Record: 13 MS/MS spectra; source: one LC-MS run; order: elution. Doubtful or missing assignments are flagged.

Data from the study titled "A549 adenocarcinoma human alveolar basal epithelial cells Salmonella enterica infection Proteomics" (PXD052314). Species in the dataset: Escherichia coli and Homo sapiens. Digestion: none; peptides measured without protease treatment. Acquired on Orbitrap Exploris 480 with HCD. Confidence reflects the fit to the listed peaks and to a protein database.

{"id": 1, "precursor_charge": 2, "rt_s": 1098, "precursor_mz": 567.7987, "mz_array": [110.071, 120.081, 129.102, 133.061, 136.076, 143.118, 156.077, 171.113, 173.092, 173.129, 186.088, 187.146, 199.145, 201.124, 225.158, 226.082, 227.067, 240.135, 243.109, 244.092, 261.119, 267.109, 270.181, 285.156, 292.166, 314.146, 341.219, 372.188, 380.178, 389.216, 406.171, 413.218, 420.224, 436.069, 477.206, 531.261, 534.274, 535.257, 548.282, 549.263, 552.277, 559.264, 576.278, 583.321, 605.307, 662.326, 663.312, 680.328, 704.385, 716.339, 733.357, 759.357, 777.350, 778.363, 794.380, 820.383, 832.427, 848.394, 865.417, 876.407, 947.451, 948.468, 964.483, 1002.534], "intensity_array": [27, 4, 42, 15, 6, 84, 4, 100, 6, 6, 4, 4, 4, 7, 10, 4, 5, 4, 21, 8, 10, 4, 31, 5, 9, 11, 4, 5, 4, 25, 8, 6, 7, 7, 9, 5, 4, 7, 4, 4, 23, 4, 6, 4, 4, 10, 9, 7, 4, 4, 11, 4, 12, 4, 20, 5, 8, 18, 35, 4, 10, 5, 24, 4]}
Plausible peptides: unassigned

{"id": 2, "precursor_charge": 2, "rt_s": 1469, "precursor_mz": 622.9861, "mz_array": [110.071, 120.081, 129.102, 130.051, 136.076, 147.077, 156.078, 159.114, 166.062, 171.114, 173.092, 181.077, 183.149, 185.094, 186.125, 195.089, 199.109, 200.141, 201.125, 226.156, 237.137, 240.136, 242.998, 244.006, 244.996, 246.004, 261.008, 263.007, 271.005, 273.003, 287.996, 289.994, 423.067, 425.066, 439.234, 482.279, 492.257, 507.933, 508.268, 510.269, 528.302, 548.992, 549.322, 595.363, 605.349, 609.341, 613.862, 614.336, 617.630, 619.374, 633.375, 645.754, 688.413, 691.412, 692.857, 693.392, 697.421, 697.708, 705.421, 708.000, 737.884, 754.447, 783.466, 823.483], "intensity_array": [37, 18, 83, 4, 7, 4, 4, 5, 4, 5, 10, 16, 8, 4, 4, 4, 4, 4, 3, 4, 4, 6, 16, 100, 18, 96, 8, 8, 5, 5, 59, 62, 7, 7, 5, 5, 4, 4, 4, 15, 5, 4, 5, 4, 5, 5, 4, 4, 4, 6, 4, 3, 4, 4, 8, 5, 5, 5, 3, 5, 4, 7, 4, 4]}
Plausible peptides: not identified

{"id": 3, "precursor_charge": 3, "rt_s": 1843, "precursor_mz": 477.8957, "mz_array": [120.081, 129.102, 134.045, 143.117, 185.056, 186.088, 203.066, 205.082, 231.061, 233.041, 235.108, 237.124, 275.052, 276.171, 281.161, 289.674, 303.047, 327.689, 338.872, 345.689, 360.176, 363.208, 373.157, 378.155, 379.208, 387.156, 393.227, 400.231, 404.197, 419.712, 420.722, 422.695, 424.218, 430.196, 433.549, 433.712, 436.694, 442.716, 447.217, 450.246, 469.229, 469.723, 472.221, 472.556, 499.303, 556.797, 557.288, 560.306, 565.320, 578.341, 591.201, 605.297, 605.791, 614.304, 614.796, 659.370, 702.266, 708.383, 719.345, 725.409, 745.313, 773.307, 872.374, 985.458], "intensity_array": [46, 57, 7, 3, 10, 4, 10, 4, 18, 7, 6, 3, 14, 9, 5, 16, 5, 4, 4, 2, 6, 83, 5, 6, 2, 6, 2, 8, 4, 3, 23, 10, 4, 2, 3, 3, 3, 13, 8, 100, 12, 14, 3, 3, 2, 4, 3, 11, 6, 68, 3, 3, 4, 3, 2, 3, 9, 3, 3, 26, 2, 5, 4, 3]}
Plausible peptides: no confident match

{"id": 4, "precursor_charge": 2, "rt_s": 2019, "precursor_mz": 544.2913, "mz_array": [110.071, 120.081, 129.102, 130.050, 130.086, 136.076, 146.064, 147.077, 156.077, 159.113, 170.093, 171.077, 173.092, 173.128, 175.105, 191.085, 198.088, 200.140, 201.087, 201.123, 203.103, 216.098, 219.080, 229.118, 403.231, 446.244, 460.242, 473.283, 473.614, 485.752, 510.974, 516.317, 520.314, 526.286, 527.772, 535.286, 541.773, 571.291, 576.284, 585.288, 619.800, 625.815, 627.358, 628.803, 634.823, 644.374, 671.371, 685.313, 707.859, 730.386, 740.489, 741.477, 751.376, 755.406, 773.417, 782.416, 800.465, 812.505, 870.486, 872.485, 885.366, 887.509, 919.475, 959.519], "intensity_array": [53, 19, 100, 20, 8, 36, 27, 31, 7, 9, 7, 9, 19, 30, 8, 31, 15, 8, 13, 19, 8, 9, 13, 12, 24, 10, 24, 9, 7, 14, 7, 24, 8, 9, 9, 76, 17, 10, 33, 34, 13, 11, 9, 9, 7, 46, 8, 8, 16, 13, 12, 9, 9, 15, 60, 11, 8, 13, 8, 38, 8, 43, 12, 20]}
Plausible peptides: {"QSVEQIREV": 0.99}
Modified residues: none
Calculated monoisotopic mass: 1086.5669 Da
Intensity explained: 29%
Bond coverage: 7 of 8
Fragment annotation:
* 198.088 = b2-H2O
* 216.098 = b2
* 229.118 = y2-H2O
* 403.231 = y3
* 485.752 = b8(2+)
* 516.317 = y4
* 535.286 = prec-H2O(2+)
* 644.374 = y5
* 755.406 = y6-H2O
* 773.417 = y6
* 872.485 = y7
* 959.519 = y8

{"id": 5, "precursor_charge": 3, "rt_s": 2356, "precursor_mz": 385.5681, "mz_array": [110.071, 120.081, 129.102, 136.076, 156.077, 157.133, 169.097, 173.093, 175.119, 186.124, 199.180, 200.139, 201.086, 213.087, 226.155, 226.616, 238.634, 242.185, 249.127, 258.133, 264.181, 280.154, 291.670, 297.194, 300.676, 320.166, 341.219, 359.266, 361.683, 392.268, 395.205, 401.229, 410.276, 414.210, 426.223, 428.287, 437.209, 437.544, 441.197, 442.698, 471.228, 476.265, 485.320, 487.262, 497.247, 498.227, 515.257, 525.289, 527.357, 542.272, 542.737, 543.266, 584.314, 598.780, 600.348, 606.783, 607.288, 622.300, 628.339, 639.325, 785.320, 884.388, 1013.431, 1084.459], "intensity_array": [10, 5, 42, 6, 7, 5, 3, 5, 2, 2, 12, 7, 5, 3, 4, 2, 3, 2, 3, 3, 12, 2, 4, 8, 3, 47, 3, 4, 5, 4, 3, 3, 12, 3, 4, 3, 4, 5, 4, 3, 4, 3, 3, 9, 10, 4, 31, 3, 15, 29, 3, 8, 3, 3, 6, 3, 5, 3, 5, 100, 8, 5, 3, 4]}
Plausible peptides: {"KKAGSPGTPAKL": 0.25, "ATRAVEVLPKA": 0.20}
Fragment annotation (top candidate):
* 129.102 = b2(2+)
* 242.185 = y2-H2O
* 410.276 = y4-H2O
* 428.287 = y4

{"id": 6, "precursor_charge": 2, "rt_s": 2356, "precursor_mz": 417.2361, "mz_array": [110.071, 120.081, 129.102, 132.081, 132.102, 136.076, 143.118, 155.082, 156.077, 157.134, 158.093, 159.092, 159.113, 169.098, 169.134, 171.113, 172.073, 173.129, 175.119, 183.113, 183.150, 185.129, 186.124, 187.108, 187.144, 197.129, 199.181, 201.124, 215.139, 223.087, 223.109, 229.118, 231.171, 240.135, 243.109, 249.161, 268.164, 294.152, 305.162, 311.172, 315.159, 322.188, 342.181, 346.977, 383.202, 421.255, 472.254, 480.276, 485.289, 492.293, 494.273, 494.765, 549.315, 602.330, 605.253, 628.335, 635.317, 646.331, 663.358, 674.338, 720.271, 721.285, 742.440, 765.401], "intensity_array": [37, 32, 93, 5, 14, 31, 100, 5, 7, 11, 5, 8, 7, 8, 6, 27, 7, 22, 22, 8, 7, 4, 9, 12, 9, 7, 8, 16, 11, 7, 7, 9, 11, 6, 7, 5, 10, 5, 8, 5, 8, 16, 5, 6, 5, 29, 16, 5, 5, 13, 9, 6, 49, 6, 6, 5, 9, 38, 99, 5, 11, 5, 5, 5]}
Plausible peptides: {"GLNGAVFR": 0.98}
Modified residues: none
Calculated monoisotopic mass: 832.4555 Da
Intensity explained: 47%
Bond coverage: 6 of 7
Species: Homo sapiens
Fragment annotation:
* 120.081 = immonium F
* 143.118 = a2
* 158.093 = y1-NH3
* 171.113 = b2
* 172.073 = internal NG
* 175.119 = y1
* 243.109 = internal NGA
* 305.162 = y2-NH3
* 322.188 = y2
* 342.181 = b4
* 421.255 = y3
* 492.293 = y4
* 494.273 = b6-H2O
* 549.315 = y5
* 646.331 = y6-NH3
* 663.358 = y6

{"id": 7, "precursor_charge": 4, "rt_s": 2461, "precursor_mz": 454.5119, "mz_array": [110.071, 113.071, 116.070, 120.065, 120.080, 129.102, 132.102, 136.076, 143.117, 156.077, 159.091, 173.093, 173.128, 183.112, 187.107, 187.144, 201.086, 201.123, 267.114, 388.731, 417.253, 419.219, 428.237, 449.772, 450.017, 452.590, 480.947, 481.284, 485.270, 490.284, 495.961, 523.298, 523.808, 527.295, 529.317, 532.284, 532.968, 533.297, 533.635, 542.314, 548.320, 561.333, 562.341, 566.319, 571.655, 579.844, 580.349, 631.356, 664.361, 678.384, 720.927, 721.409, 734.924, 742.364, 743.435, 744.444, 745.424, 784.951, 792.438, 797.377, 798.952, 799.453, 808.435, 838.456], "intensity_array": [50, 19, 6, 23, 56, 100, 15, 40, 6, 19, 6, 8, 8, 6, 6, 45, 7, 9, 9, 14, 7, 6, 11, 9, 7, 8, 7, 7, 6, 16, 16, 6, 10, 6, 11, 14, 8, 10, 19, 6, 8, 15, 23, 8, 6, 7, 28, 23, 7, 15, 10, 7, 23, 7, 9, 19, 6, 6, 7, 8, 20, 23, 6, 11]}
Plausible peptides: {"RIHSTKDTRIFLQVT": 0.80}
Fragment annotation:
* 110.071 = immonium H
* 120.065 = y1
* 120.080 = immonium F
* 201.123 = y2-H2O
* 450.017 = prec-H2O(4+)
* 452.590 = b11(3+)
* 490.284 = b12(3+)
* 532.968 = b13(3+)
* 533.297 = b13(3+) iso1
* 678.384 = b11(2+)
* 734.924 = b12(2+)
* 798.952 = b13(2+)
* 799.453 = b13(2+) iso1
* 838.456 = b7

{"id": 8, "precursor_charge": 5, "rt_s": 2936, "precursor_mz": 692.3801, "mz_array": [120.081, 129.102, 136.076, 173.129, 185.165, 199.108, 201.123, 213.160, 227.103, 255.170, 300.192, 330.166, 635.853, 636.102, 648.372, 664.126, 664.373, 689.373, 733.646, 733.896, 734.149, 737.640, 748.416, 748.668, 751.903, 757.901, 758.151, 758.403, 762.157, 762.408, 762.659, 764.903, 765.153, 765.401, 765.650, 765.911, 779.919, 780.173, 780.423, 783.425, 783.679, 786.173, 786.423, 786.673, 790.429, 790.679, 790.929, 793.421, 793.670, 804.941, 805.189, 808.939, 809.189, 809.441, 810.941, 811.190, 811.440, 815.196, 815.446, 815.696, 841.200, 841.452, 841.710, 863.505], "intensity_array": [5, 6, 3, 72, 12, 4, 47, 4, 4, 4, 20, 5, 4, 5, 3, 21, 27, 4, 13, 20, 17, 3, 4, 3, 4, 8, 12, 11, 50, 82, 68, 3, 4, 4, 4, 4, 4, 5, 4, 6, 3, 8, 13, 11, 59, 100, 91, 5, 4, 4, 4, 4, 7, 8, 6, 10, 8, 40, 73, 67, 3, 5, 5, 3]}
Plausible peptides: unidentified

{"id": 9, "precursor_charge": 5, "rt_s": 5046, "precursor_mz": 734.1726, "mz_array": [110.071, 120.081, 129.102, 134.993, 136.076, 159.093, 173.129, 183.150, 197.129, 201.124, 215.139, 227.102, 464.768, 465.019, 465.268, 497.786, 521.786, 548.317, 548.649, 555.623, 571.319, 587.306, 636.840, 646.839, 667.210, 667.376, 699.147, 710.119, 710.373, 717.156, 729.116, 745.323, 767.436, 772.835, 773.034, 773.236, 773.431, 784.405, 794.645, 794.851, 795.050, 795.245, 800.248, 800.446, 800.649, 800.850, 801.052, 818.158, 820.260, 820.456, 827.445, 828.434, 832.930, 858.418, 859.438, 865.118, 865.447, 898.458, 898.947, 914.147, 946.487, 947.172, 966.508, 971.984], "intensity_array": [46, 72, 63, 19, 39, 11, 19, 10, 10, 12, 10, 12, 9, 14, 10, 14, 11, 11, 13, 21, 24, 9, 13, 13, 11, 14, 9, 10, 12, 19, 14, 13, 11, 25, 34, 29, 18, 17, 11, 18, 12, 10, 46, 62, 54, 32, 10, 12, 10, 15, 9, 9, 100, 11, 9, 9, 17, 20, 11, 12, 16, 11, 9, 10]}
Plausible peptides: unidentified

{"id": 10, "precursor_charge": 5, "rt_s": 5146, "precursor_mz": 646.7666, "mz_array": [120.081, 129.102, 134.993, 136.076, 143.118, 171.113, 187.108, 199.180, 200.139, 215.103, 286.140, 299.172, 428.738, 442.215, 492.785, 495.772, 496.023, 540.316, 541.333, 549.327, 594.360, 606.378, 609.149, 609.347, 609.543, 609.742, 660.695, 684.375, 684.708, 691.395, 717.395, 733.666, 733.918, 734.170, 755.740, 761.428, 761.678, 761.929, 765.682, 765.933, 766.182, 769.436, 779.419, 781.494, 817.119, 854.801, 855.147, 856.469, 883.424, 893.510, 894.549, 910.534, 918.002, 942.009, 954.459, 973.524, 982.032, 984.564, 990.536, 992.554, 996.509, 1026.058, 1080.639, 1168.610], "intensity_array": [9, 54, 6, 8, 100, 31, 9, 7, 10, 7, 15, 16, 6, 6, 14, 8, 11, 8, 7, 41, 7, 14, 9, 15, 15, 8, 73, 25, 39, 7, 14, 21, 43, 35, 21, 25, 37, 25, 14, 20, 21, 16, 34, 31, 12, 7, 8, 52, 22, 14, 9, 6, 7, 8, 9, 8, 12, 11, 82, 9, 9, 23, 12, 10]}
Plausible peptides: not identified

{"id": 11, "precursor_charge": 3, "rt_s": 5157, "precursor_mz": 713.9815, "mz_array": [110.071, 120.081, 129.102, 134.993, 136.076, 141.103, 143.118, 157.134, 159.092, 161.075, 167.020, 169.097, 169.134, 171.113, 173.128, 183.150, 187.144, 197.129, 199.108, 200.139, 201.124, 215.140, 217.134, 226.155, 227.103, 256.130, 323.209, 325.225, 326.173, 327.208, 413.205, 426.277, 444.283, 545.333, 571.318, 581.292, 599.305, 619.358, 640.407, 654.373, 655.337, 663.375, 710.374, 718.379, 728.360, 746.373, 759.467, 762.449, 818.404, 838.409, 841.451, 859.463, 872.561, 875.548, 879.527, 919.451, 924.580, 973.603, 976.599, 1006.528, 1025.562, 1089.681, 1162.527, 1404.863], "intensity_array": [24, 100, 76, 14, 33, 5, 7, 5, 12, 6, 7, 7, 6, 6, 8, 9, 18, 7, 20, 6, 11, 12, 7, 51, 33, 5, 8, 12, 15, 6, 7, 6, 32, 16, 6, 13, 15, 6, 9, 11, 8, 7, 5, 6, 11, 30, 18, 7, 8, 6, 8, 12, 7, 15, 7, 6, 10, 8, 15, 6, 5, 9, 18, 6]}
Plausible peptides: not identified

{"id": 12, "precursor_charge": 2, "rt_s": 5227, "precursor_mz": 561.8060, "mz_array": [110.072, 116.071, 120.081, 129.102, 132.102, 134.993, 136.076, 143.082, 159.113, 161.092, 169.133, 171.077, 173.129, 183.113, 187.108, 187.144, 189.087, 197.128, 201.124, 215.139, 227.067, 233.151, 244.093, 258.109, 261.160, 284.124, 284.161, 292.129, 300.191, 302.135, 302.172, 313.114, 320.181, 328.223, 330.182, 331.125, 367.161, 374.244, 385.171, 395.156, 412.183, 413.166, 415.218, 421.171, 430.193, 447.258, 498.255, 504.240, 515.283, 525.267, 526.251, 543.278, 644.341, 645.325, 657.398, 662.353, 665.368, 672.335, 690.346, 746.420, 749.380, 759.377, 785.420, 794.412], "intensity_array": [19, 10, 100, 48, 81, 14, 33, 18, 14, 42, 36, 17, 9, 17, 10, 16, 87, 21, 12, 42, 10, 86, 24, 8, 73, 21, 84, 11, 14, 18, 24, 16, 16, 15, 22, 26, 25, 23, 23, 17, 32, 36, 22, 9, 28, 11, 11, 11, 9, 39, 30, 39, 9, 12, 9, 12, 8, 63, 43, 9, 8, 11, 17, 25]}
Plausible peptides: {"QDSVLFISTL": 0.99}
Modified residues: none
Calculated monoisotopic mass: 1121.5968 Da
Intensity explained: 68%
Bond coverage: 8 of 9
Species: Homo sapiens
Fragment annotation:
* 120.081 = immonium F
* 132.102 = y1
* 159.113 = internal SV-CO
* 161.092 = internal ST-CO
* 171.077 = internal ST-H2O
* 173.129 = internal IS-CO
* 183.113 = internal IS-H2O
* 187.108 = internal SV
* 189.087 = internal ST
* 201.124 = internal IS
* 215.139 = y2-H2O
* 227.067 = b2-NH3
* 233.151 = y2
* 244.093 = b2
* 261.160 = internal LF
* 284.124 = internal DSV-H2O
* 300.191 = internal SVL
* 302.135 = internal DSV
* 302.172 = y3-H2O
* 313.114 = b3-H2O
* 320.181 = y3
* 331.125 = b3
* 374.244 = internal LFI
* 412.183 = b4-H2O
* 413.166 = b4-NH3
* 415.218 = internal DSVL
* 430.193 = b4
* 447.258 = internal SVLF
* 515.283 = a5
* 525.267 = b5-H2O
* 526.251 = b5-NH3
* 543.278 = b5
* 662.353 = a6
* 672.335 = b6-H2O
* 690.346 = b6
* 785.420 = b7-H2O

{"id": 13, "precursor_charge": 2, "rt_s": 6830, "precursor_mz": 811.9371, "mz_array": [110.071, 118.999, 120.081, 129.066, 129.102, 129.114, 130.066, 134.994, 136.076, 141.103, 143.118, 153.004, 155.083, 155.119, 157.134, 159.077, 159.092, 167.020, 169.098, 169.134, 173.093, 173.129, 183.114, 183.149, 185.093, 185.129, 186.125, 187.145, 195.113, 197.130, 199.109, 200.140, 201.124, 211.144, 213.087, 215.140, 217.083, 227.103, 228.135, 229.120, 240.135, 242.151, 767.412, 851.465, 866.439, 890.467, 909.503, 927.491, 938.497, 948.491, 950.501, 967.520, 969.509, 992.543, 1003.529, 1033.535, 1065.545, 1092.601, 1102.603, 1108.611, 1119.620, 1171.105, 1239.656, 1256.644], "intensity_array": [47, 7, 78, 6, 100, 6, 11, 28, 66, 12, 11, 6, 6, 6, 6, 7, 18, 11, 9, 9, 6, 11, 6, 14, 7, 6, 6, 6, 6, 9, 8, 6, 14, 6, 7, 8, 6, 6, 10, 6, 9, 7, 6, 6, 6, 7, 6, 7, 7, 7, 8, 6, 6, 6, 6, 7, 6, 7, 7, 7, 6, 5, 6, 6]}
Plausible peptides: no peptide assigned